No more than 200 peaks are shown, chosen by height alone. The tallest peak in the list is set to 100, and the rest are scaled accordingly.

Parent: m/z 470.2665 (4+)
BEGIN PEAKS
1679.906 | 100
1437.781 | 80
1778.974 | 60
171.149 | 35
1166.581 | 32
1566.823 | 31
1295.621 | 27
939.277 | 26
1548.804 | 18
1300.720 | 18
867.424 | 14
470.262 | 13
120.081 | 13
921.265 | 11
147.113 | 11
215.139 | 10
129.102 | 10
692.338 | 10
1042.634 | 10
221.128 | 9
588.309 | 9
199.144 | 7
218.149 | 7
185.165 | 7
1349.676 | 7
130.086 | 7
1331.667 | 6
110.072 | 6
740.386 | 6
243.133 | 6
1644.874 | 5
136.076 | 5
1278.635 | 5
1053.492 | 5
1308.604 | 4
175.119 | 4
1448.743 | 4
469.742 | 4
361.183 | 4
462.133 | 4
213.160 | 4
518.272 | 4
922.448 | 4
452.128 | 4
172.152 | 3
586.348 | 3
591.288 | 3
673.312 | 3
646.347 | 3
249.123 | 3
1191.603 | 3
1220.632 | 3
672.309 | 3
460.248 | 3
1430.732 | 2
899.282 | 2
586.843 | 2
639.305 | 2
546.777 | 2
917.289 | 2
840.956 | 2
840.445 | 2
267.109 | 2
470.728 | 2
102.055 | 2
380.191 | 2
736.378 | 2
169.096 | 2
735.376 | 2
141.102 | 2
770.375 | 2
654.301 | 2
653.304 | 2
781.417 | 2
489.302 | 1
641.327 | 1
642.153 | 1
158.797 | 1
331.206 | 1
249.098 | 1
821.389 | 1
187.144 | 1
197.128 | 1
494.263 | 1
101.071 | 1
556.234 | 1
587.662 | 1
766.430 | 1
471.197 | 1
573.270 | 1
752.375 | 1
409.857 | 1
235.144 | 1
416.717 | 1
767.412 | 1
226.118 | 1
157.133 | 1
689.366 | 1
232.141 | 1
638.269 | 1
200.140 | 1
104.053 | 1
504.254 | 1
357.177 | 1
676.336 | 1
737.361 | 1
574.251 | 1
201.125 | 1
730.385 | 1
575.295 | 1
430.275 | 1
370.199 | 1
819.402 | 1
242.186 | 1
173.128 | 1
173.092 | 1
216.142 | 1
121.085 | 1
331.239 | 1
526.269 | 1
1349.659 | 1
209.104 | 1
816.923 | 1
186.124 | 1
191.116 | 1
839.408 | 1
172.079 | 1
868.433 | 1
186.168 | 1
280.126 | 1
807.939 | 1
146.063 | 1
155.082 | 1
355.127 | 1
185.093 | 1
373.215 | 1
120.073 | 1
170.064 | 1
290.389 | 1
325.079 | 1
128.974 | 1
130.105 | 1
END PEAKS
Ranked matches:
#1 VVLEHEEVRAGAVSALAK | 99%
Modifications: none
Molecular formula: C82H140N24O26
Monoisotopic mass: 1877.0371 Da
Mass error: -0.1 ppm
Intensity explained: 57%
Backbone bonds with an ion: 10 of 17
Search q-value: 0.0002
Protein's organism: Homo sapiens
Neutral mass: 1877.037 Da
Residues whose order the peaks leave open: V8-V13, S14-L16
Peak identities: y1+ 147.113, y2+ 218.149, y5+ 489.302, y11+ 1042.634, y12++ 586.348, y13+ 1300.720, y14+ 1437.781, y15+ 1566.823, y16+ 1679.906, y17+ 1778.974, b2+ 199.144, y1-H2O+ 129.102, y1-NH3+ 130.086, y2-H2O+ 200.140, y2-NH3+ 201.125, y15-H2O+ 1548.804, b6-H2O+ 689.366, b14-NH3++ 730.385, a2+ 171.149, int. VL-CO 185.165, int. VL 213.160, int. LE-CO 215.139, int. LE 243.133, int. EH-H2O 249.098, int. EH 267.109, int. LEH 380.191, imm E 102.055, imm H 110.072, y1-H2O+ iso1 130.105, a2+ iso1 172.152, int. VL-CO iso1 186.168, int. LE-CO iso1 216.142

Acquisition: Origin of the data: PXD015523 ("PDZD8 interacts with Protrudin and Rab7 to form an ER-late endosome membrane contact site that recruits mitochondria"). Organism(s): Homo sapiens. Sample details: strain: HCT116; material: cells; treatment: DSP crosslinking; extract: immunoprecipitation, on-bead tryptic digest. Proteolysis: trypsin. What were the spectra measured on? Q Exactive Plus. Peaks come from MaxQuant's processed lists, in which most multiply charged fragments are given as 1+.